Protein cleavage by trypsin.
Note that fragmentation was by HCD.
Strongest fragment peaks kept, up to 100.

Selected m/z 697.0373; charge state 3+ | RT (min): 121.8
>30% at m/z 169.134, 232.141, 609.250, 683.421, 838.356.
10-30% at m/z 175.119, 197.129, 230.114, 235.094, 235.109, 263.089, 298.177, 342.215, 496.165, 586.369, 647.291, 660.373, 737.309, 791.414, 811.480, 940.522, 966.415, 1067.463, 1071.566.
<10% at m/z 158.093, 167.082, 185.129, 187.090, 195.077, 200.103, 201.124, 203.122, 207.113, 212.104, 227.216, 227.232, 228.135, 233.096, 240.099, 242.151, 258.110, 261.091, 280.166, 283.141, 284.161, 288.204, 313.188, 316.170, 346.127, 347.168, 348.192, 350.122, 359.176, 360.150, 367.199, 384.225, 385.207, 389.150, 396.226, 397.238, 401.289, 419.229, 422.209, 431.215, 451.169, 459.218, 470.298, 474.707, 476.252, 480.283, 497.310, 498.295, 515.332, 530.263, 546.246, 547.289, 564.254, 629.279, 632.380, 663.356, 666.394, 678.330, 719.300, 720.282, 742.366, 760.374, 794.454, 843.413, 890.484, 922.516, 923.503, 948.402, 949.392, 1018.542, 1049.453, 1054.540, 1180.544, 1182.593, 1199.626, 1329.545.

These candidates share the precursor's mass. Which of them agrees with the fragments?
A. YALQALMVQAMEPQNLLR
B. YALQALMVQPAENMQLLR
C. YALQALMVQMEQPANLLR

Option C, YALQALMVQMEQPANLLR.

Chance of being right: 99%
Annotation: 175.119 [y1] | 288.204 [y2] | 401.289 [y3] | 515.332 [y4] | 586.369 [y5] | 683.421 [y6] | 342.215 [y6^2] | 811.480 [y7] | 940.522 [y8] | 1071.566 [y9] | 1199.626 [y10] | 235.109 [b2] | 348.192 [b3] | 476.252 [b4] | 547.289 [b5] | 660.373 [b6] | 791.414 [b7] | 890.484 [b8] | 1018.542 [b9] | 158.093 [y1-17] | 666.394 [y6-17] | 794.454 [y7-17] | 922.516 [y8-18] | 923.503 [y8-17] | 1054.540 [y9-17] | 1182.593 [y10-17] | 530.263 [b5-17] | 207.113 [a2] | 632.380 [a6] | 283.141 [internal-PAN] | 313.188 [internal-ALQ] | 316.170 [internal-ALM] | 359.176 [internal-MVQ] | 384.225 [internal-ALQA] | 389.150 [internal-QME] | 396.226 [internal-PANL]